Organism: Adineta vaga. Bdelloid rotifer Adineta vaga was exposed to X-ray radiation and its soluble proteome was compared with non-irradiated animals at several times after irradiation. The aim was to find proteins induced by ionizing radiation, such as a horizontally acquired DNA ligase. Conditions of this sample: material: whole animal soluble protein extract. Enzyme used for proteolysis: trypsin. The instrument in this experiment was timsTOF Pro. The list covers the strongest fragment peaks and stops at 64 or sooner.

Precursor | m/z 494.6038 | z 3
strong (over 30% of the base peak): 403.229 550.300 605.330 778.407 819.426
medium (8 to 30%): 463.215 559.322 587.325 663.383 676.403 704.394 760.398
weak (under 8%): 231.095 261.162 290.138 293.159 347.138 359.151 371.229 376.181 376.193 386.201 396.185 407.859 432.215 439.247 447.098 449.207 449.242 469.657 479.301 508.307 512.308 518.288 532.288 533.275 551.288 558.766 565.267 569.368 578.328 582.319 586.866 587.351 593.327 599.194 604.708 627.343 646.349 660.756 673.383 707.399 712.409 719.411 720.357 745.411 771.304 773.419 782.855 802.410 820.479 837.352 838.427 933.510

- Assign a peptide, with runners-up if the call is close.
  KLESFVDLFLDR, 99%

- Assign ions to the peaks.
  y3 403.229; y4 550.300; y5 663.383; y6 778.407; y7^2+ 439.247; b3 371.229; b5 605.330; b6 704.394; b7 819.426; y3-NH3 386.201; y4-H2O 532.288; y4-NH3 533.275; y5-NH3 646.349; y6-H2O 760.398; b5-H2O 587.325; a6 676.403; int(LF) 261.162; int(SFVD) 449.207

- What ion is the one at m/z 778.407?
  m/z 778.407 is assigned as y6, that is, the last 6 residues (DLFLDR), charge 1+.

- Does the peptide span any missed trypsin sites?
  1: after K1.